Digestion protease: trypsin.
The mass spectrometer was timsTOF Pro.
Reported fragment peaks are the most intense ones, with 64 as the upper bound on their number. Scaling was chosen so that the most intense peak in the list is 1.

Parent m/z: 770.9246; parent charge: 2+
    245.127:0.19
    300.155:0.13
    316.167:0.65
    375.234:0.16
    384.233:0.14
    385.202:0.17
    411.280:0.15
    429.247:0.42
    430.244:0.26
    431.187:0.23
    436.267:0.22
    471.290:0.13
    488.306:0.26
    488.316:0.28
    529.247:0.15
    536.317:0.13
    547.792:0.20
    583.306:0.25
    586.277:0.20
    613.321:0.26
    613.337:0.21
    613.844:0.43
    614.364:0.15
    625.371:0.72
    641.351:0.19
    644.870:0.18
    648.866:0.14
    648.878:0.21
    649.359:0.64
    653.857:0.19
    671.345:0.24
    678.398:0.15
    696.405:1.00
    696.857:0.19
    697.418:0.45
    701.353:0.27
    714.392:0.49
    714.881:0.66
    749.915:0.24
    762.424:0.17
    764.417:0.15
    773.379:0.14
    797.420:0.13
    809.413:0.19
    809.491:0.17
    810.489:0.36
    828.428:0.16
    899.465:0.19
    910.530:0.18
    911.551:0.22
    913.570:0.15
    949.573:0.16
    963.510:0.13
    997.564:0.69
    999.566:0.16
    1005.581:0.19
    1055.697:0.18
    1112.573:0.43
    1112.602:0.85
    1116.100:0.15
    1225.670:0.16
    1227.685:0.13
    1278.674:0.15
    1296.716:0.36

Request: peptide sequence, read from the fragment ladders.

The precursor m/z of 770.9246 at charge 2+ translates to a neutral mass of 1539.835 Da.

y-ion series, C-terminus onward, starting at 19.018 (water plus a proton):
y? 375.234: +356.216 = unidentified residues
y? 488.316: +113.082 = L/I
y? 625.371: +137.055 = H
y? 696.405: +71.034 = A
y? 809.491: +113.086 = L/I
y? 910.530: +101.039 = T
y? 997.564: +87.034 = S
y? 1112.602: +115.038 = D
y? 1225.670: +113.068 = L/I
y? 1296.716: +71.046 = A
The last y ion falls 244.13 short of MH+, which corresponds to a gap that fits F + P, or L/I + M (order open)

b-ion series, N-terminus onward, starting at 1.007 (a proton):
b2 245.127: +244.120 = a gap that fits F + P, or L/I + M (order open)
b3 316.167: +71.040 = A
b4 429.247: +113.080 = L/I

What the steps support is (244.120 Da)ALDSTLAHL(356.216 Da); they leave the rest open. Leu and Ile weigh the same, so both are written L.

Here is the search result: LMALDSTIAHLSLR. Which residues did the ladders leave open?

244.120 = LM (calculated 244.125)
356.216 = SLR (calculated 356.217)
The whole peptide comes to 1539.844 Da, against 1539.835 measured.

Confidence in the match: 99%
Annotation:
245.127 b2+
316.167 b3+
375.234 y3+
429.247 b4+
471.290 y4-NH3+
488.316 y4+
547.792 y10-H2O++
613.337 y11++
625.371 y5+
648.866 y12++
678.398 y6-H2O+
696.405 y6+
714.392 y13++
762.424 precursor-NH3++
809.491 y7+
910.530 y8+
997.564 y9+
1112.602 y10+
1225.670 y11+
1296.716 y12+